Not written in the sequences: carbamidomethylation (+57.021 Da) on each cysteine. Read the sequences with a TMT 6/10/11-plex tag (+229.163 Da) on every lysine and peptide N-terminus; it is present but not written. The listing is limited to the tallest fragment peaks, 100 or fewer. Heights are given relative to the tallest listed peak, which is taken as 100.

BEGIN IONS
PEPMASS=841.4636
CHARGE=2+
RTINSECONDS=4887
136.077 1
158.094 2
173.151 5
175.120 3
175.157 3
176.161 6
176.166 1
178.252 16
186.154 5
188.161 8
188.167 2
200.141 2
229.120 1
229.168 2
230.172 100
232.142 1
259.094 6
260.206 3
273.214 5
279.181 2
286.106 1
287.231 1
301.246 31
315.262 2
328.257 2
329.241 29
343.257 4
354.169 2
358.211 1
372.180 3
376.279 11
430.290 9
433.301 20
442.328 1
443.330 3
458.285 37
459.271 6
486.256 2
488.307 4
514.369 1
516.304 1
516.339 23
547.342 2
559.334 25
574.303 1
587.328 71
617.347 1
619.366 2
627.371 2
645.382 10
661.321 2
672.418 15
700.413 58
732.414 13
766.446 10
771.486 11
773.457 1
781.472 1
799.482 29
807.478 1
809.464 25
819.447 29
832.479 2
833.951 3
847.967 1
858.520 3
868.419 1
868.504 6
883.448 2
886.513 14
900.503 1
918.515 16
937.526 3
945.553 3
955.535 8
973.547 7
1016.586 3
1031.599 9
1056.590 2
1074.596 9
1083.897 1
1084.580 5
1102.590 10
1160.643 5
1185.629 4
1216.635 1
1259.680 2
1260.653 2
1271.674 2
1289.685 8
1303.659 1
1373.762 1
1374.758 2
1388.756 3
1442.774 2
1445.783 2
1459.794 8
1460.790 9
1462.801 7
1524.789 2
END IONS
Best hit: VEELVSSEM(+15.99)GK (confidence 99%)
Modified residues: oxidation on M9
Formula: C66[13C]8H126N14[15N]2O25S
Monoisotopic mass: 1680.9010 Da
Error: +6.9 ppm
Bonds covered: 10 of 10
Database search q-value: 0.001
Protein match: Nucleoid-associated protein Dhaf_0051 (Dhaf_0051, B8FY15)
Organism: Desulfitobacterium hafniense
Precursor neutral mass: 1680.913 Da
Order taken from the database: none
Assigned peaks: 230.172 = intact tag, 587.328 = b3, 700.413 = b4, 458.285 = b2, 301.246 = a1, 799.482 = b5, 329.241 = b1, 819.447 = y6-CH4SO, 809.464 = prec-CH4SO++, 559.334 = a3, 516.339 = y3-CH4SO, 433.301 = y2, 918.515 = y7-CH4SO, 672.418 = a4, 886.513 = b6, 732.414 = y5-CH4SO, 771.486 = a5, 376.279 = y1, 645.382 = y4-CH4SO, 1102.590 = b8, 430.290 = a2, 1074.596 = a8, 1031.599 = y8-CH4SO, 1289.685 = y10-CH4SO, 955.535 = b7-H2O, 973.547 = b7, 259.094 = internal EE, 868.504 = b6-H2O, 1160.643 = y9-CH4SO, 1084.580 = b8-H2O, 1185.629 = b9-CH4SO, 945.553 = a7, 858.520 = a6, 372.180 = internal EEL, 354.169 = internal EEL-H2O, 883.448 = y6, 781.472 = b5-H2O

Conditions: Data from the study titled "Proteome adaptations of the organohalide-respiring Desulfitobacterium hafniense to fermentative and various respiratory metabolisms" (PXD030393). The sample is from Desulfitobacterium hafniense DCB-2. Sample details: strain: DCB-2; material: cells; extract: OFF-Gel peptide fraction; fraction: 01. Proteins were cut into peptides with trypsin. MS instrument: Orbitrap Fusion Lumos | fragmentation: HCD.